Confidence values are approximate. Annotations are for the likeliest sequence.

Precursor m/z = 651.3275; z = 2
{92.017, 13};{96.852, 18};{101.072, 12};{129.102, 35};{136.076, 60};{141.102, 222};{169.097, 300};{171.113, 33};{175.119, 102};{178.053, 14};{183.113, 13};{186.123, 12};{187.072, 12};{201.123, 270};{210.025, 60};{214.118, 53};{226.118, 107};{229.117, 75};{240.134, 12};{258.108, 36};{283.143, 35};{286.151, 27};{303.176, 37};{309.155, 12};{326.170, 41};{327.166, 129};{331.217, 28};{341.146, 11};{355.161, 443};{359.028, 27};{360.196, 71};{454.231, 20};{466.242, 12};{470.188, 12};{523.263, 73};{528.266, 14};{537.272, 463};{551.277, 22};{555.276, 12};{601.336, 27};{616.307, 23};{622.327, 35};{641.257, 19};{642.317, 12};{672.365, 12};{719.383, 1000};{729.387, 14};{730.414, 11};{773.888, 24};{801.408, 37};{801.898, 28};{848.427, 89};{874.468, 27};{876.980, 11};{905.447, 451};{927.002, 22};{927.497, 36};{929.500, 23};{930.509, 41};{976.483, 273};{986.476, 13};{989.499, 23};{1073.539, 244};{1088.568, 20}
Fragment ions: Y immonium (136.076), int(PA-CO) (141.102), int(PA) (169.097), y1+ (175.119), int(GE) (187.072), a2+ (201.123), int(PAG) (226.118), b2+ (229.117), int(AGE) (258.108), y3-NH3+ (286.151), y3+ (303.176), b3+ (326.170), int(PAGE) (355.161), y7++ (360.196), b5+ (454.231), y4+ (466.242), y5+ (523.263), y11-H2O++ (528.266), y11++ (537.272), y6+ (622.327), precursor-H2O++ (642.317), y7+ (719.383), y8+ (848.427), y9+ (905.447), y10+ (976.483), y11+ (1073.539)
Peptide call: DLPAGEPVGYGAR
Conf.: 99%
Monoisotopic mass: 1300.6412 Da | Mass error: -0.6 ppm | Matched intensity: 82% | Bonds covered: 10 of 12 | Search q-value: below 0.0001 | From protein: Alanine racemase, catabolic (dadX, Q9HTQ2) | Species: Pseudomonas aeruginosa

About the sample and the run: Species sampled: Pseudomonas aeruginosa PAO1. The sample: strain: PAO1; material: cell lysate; medium: iron-starvation medium. Cleaved with trypsin. The measurements were made on Q Exactive.